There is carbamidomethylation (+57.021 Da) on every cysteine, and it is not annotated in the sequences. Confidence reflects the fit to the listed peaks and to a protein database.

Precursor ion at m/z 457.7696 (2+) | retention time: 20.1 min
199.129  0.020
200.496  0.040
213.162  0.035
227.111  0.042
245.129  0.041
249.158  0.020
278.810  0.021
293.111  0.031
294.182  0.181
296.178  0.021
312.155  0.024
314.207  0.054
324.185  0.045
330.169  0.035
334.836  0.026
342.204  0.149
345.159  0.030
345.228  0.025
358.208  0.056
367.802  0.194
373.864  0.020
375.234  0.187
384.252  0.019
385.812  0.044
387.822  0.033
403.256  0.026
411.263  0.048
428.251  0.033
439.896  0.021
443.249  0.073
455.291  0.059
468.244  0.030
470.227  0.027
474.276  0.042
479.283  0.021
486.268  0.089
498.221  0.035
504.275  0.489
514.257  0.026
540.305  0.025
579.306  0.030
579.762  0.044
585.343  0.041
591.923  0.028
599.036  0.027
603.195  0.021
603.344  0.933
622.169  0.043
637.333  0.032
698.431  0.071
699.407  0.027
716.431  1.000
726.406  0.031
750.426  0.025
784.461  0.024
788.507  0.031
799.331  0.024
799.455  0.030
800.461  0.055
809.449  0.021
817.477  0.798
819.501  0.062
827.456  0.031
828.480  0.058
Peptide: PTLVEISR [near certain]
Modified residues: none; Chemical formula: C40H71N11O13; Monoisotopic mass: 913.5233 Da; Backbone bonds with an ion: 5 of 7; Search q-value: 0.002; Termini: one end was not made by the enzyme; Order taken from the database: I6-R8
Peak identities: y2-17 at 245.129 | b3-18 at 294.182 | internal EIS-18 at 312.155 | internal TLV at 314.207 | internal EIS at 330.169 | internal LVE at 342.204 | y3-17 at 358.208 | y3 at 375.234 | b4 at 411.263 | internal TLVE at 443.249 | y4-18 at 486.268 | y4 at 504.275 | b5 at 540.305 | y5-18 at 585.343 | y5 at 603.344 | y6-18 at 698.431 | y6-17 at 699.407 | y6 at 716.431 | y7-18 at 799.455 | y7-17 at 800.461 | y7 at 817.477

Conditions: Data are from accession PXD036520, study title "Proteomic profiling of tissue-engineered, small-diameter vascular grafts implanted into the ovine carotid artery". The sample originates from Ovis aries. Proteomic profiling of biodegradable small-diameter tissue-engineered vascular grafts explanted from the sheep carotid artery after long-term implantation, to find molecular signatures of graft remodelling or failure. Grafts are compared with intact contralateral carotid arteries from the same animals. Peptides were generated by digestion with trypsin. MS instrument: timsTOF Pro.